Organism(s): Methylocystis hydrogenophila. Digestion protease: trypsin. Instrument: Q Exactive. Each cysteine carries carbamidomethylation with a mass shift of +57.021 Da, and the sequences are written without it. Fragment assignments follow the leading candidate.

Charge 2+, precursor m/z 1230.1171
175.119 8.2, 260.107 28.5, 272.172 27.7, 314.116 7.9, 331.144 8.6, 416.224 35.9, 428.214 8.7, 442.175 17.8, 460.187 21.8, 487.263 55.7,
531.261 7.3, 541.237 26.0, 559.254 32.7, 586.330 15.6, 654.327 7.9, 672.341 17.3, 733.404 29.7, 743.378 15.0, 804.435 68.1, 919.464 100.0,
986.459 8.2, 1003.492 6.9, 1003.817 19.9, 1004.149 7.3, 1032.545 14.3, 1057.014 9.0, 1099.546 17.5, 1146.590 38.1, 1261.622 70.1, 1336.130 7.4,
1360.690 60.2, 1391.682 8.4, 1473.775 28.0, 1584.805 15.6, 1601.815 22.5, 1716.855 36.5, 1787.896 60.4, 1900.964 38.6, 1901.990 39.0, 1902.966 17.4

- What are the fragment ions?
  175.119 y1 +R
272.172 y2 +P
416.224 y4 +GS
487.263 y5 +A
586.330 y6 +V
733.404 y7 +F
804.435 y8 +A
919.464 y9 +D
1032.545 y10 +I
1146.590 y11 +N
1261.622 y12 +D
1360.690 y13 +V
1473.775 y14 +L
1601.815 y15 +Q
1716.855 y16 +D
1787.896 y17 +A
1900.964 y18 +L
460.187 b4
559.254 b5 +V
672.341 b6 +L
743.378 b7 +A
986.459 b9 +DQ
1099.546 b10 +L
1584.805 y15-NH3
314.116 b3-H2O
442.175 b4-H2O
541.237 b5-H2O
654.327 b6-H2O
531.261 a5
260.107 internal-MQ
331.144 internal-AMQ
428.214 internal-LADQ

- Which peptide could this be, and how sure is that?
  1. EAMQVLADQLVDNIDAFVAGSPR - 99%

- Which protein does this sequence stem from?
  D-2-hydroxyacid dehydrogenase (F7D13_11770, A0ABX6EJZ0, Methylocystis rosea), residues 286 to 308 (other genes whose proteins hold it: 1).